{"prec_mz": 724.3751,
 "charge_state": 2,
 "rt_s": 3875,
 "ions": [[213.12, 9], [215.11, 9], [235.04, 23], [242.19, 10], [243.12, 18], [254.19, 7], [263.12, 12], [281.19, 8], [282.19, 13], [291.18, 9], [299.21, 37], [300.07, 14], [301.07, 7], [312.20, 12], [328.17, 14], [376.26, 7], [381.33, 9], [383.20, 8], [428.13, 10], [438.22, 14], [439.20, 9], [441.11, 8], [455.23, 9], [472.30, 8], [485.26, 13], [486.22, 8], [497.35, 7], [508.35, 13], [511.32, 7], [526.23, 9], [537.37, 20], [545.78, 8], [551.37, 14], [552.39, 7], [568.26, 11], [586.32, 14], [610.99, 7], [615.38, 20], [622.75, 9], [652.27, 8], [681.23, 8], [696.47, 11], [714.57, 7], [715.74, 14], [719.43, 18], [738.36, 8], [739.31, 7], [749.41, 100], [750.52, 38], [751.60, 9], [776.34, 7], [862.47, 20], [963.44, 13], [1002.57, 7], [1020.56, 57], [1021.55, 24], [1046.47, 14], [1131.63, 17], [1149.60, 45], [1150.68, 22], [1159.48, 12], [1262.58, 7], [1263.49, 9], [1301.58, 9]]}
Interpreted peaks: 291.18 -> y(3) +GSK; 438.22 -> y(4) +F; 537.37 -> y(5) +V; 652.27 -> y(6) +D; 749.41 -> y(7) +P; 862.47 -> y(8) +I; 963.44 -> y(9) +T; 1020.56 -> y(10) +G; 1149.60 -> y(11) +E; 1262.58 -> y(12) +L; 299.21 -> b(3) +NAL; 428.13 -> b(4) +E; 485.26 -> b(5) +G; 586.32 -> b(6) +T; 1301.58 -> b(13); 1002.57 -> y(10)-H2O; 1131.63 -> y(11)-H2O; 281.19 -> b(3)-H2O; 282.19 -> b(3)-NH3; 568.26 -> b(6)-H2O; 681.23 -> b(7)-H2O; 750.52 -> y(7)+i; 1021.55 -> y(10)+i; 1150.68 -> y(11)+i
Suggested sequence: NALEGTIPDVFGSK (99%)
Elemental formula: C64H102N16O22
Explained intensity: 56%
Residues whose order the peaks leave open: N1-A2, G12-S13

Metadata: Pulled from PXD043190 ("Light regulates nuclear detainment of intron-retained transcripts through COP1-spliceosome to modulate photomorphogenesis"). This one is from Arabidopsis thaliana. Experimental condition: genotype: DCS5 overexpression (YFP tag); treatment: immunoprecipitation bait DCS5 (YFP tag). Proteins were subjected to digestion with trypsin. Instrument: Orbitrap Fusion, HCD. Fragment masses are of low resolution, good to about 0.5 m/z.